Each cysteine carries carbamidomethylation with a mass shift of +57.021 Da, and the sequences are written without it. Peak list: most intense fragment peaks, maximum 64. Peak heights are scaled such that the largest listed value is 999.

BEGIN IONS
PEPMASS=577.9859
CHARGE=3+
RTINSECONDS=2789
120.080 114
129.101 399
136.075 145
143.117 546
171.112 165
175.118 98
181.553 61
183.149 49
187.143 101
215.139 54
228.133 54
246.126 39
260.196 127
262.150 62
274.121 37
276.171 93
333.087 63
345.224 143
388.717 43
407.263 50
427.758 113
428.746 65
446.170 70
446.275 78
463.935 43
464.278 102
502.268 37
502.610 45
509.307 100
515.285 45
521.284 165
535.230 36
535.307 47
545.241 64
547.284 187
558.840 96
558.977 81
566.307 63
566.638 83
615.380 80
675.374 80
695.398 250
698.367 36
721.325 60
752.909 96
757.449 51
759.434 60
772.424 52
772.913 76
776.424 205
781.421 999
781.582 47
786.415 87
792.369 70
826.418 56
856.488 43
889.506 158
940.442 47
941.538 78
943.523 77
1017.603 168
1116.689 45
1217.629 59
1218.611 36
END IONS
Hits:
1. GLGDCLVKITKSDGIR, confident
Calculated mass: 1730.9349 Da; Bond coverage: 13 of 15; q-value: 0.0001; Residues whose order the peaks leave open: S12-D13, G14-I15
Explained peaks:
mz,ion
143.117,a2
171.112,b2
175.118,y1
187.143,internal IT-CO
215.139,internal IT
228.133,b3
246.126,internal CL-CO
274.121,internal CL
333.087,internal GDC
345.224,y3
388.717,y7++
446.170,internal LGDC
509.307,y9++
521.284,y14+++
547.284,y5
558.840,y10++
558.977,y15+++
615.380,y11++
675.374,y6
695.398,y12++
752.909,y13++
772.424,y14-H2O++
772.913,y14-NH3++
776.424,y7
781.421,y14++
826.418,b8-NH3
889.506,y8
1017.603,y9

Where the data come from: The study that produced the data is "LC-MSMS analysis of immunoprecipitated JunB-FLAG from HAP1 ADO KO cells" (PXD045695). Sample organism: Homo sapiens. Proteins were proteolysed with trypsin. Peptides were fragmented with HCD and the spectra were recorded on Orbitrap Eclipse.